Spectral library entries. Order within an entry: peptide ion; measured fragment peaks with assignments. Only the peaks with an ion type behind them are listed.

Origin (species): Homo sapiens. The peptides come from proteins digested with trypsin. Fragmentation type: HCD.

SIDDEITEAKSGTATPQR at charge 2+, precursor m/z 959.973
173.13 18 a2
175.12 20 y1
201.12 8 b2
231.06 3 internal DD
245.08 4 internal DE
316.15 8 b3
358.16 2 internal DEI
360.10 16 internal DDE
383.20 9 y3-NH3
400.23 72 y3
413.17 2 b4-H2O
431.18 10 b4
473.19 9 internal IDDE
501.28 19 y4
532.23 10 a5
542.21 35 b5-H2O
560.22 52 b5
572.31 20 y5
573.30 3 y11^2
623.82 20 y12^2
645.31 11 a6
655.29 14 b6-H2O
673.31 14 b6
680.37 21 y13^2
730.39 44 y7
735.88 8 y14-H2O^2
744.89 34 y14^2
756.34 11 b7-H2O
799.40 3 y8-H2O
802.40 37 y15^2
817.42 100 y8
859.91 43 y16^2
885.38 14 b8-H2O
903.40 12 b8
916.45 3 y17^2
945.51 63 y9
950.97 72 prec-H2O^2
956.41 13 b9-H2O
974.43 13 b9
1016.55 75 y10
1102.54 3 b10
1145.59 41 y11
1171.56 3 b11-H2O
1189.56 13 b11
1228.57 2 b12-H2O
1229.62 3 y12-NH3
1246.64 86 y12
1347.63 4 b13
1359.73 21 y13
1418.66 7 b14
1501.70 3 b15-H2O
1519.72 12 b15
Match confidence: very strong, 99%

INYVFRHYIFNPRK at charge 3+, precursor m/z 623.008
110.07 8 Imm-H
120.08 3 Imm-F
129.10 8 y1-H2O
130.09 4 y1-NH3
136.08 22 Imm-Y
147.11 10 y1
200.14 7 a2
211.11 8 b2-NH3
228.13 26 b2
391.20 6 b3
400.27 7 y3
465.75 6 b7^2
514.31 4 y4
547.29 7 b8^2
585.32 8 y13^3
615.85 3 y9^2
617.34 9 prec-NH3^3
661.38 19 y5
680.87 4 y10-NH3^2
689.38 23 y10^2
738.91 25 y11^2
774.47 8 y6
811.93 5 y12-NH3^2
820.44 69 y12^2
860.95 3 b13^2
868.96 13 y13-NH3^2
869.46 16 y13-NH3^2 M+1
877.47 100 y13^2
930.50 5 b7
937.53 5 y7
Match confidence: very strong, 99%

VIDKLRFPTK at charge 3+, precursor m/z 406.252
116.07 2 y2-NH3^2
120.08 25 Imm-F
129.10 53 y1-H2O
130.09 16 y1-NH3
147.11 24 y1
185.17 50 a2
199.11 2 internal PT
213.16 7 b2
216.13 5 internal DK-CO
244.13 4 internal DK
345.21 5 y3
373.23 4 y9^3
381.24 2 y6^2
436.28 2 y7-H2O^2
436.77 4 b7^2
445.29 38 y7^2
492.28 4 y4
493.79 12 y8-H2O^2
494.29 9 y8-NH3^2
502.80 100 y8^2
513.31 4 internal DKLR
550.33 10 y9-H2O^2
559.34 78 y9^2
648.38 5 y5
743.45 4 y6-H2O
761.47 18 y6
889.56 4 y7
1004.59 4 y8
Match confidence: very strong, 99%